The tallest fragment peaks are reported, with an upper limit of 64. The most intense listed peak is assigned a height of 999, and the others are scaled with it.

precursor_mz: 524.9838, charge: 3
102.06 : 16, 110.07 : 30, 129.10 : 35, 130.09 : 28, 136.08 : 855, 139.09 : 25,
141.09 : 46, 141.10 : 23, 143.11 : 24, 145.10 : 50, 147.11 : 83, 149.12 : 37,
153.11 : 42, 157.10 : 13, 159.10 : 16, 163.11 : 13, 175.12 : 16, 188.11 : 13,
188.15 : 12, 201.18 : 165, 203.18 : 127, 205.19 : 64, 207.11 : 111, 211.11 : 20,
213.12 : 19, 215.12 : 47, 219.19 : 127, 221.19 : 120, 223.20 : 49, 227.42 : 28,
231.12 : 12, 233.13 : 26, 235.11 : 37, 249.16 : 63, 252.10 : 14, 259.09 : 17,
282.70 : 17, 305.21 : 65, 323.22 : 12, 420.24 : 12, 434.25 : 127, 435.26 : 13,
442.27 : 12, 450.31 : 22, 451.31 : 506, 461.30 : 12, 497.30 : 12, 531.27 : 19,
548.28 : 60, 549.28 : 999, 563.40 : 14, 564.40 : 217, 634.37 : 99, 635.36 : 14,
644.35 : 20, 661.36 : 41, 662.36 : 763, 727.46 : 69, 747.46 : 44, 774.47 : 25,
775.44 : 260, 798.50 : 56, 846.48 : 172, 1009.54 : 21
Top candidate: [iTRAQ8plex]-EDLIAYLK[iTRAQ8plex] [0.99]
Modified residues: an iTRAQ 8-plex tag on the N-terminus and an iTRAQ 8-plex tag on K8 | Calculated monoisotopic mass: 1571.9384 Da | Mass error: -5.6 ppm | Backbone bonds with an ion: 7 of 7 | Order taken from the database: none
Peaks accounted for:
451.31 y(1)
564.40 y(2)
282.70 y(2)^2
727.46 y(3)
798.50 y(4)
434.25 b(1)
549.28 b(2)
662.36 b(3)
775.44 b(4)
846.48 b(5)
1009.54 b(6)
531.27 b(2)-H2O
644.35 b(3)-H2O
634.37 a(3)
207.11 int AY-CO
235.11 int AY
102.06 immonium E
136.08 immonium Y

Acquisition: In terms of species, the sample is from Capra hircus. The sample: strain: Anhui white goat; material: ovary; itraq mix: prepubertal and pubertal ovaries. Cleaved with trypsin. The mass spectrometer used for acquisition was Q Exactive HF.